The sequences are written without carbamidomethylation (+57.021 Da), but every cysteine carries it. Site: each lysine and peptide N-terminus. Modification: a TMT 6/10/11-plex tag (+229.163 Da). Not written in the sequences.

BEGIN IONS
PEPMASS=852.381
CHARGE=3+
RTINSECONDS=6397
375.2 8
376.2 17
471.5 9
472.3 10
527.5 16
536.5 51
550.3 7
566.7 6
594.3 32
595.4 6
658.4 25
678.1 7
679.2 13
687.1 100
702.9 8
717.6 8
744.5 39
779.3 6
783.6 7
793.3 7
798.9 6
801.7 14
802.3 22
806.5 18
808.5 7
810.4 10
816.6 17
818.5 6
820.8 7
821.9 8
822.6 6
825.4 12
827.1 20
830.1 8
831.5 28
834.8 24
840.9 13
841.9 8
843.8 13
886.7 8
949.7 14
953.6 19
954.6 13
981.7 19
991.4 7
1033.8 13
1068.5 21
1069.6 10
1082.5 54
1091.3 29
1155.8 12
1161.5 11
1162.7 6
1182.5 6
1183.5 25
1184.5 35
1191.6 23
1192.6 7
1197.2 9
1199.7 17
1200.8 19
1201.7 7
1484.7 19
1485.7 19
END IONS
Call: SYNPFDDDGEDEGARPAPW(diox)R
Chance of being right: 0.40
Competing matches: anything else (prob. 0.60)
Observed mass: 2554.121 Da
Ion assignments: 687.1 y12^2; 536.5 y9^2; 744.5 y13^2; 658.4 y5; 1183.5 b8; 802.3 y14^2; 1068.5 b7; 827.1 b13-18^2; 953.6 b6; 981.7 y17^2; 1485.7 b11 iso1; 1484.7 b11; 376.2 y2-17; 949.7 b15^2; 1033.8 b17^2; 954.6 b6 iso1; 472.3 y3-18; 1069.6 b7 iso1; 375.2 y2-18; 678.1 y12-18^2

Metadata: The sample is from Homo sapiens. The sample: run type: fraction series; strain: Jurkat; material: cells; health: T-cell acute lymphoblastic leukemia cell line; time: 4 hours; tmt channels: vehicle (DMSO) x3, ALV1 1 µM, ALV2 1 µM; fraction: 13. Enzyme: trypsin. Data were collected with CID fragmentation on Orbitrap Fusion Lumos. Expect fragment mass errors of up to 0.5 m/z.